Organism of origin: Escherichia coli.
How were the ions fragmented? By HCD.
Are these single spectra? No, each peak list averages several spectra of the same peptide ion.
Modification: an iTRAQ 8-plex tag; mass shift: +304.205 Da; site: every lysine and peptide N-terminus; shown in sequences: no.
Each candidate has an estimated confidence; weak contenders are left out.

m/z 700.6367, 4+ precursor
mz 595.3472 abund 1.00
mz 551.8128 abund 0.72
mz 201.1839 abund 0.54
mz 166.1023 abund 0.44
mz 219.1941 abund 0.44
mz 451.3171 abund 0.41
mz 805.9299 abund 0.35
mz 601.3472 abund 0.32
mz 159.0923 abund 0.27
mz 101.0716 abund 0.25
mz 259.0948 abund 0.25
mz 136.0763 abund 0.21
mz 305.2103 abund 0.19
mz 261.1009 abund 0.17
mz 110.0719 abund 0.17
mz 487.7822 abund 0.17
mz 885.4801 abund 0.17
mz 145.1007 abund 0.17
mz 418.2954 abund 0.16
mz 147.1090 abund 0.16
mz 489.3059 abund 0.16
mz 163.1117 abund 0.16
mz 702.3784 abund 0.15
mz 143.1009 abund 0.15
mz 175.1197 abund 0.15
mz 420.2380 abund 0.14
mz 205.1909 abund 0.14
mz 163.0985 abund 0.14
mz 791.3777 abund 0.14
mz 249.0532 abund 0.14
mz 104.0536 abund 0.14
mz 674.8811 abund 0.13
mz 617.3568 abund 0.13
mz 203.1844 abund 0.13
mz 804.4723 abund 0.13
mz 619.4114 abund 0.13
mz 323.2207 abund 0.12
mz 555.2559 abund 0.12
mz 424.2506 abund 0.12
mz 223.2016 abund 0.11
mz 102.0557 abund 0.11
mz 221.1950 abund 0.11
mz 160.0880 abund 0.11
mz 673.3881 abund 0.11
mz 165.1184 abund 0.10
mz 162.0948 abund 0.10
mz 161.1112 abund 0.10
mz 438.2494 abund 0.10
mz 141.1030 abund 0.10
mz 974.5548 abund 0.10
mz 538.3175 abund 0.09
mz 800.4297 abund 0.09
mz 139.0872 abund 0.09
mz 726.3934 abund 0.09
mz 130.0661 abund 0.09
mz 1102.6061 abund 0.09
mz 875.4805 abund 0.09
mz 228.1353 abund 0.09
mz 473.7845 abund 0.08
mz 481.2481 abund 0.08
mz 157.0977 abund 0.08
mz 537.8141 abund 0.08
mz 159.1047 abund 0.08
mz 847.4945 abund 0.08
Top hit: DREGIVQVFFDPDRADALK
Confidence: secure, 99%
Modifications: only the fixed ones; Theoretical neutral mass: 2798.5177 Da; Explained intensity: 43%; Source protein: Aspartate--tRNA ligase (aspS, P21889); Organism: Escherichia coli
Ion assignments: 101.0716 immonium Q | 102.0557 immonium E | 305.2103 cleaved tag | 420.2380 b1 | 438.2494 b5²⁺ | 451.3171 y1 | 487.7822 b6²⁺ | 489.3059 y6²⁺ | 537.8141 y7-H2O²⁺ | 538.3175 y7-H2O²⁺+i | 551.8128 b7²⁺ | 555.2559 int PDRAD | 595.3472 y8²⁺ | 601.3472 b8²⁺ | 674.8811 b9²⁺ | 726.3934 y10²⁺ | 804.4723 y5-NH3 | 805.9299 b11²⁺ | 847.4945 a5 | 875.4805 b5 | 974.5548 b6 | 1102.6061 b7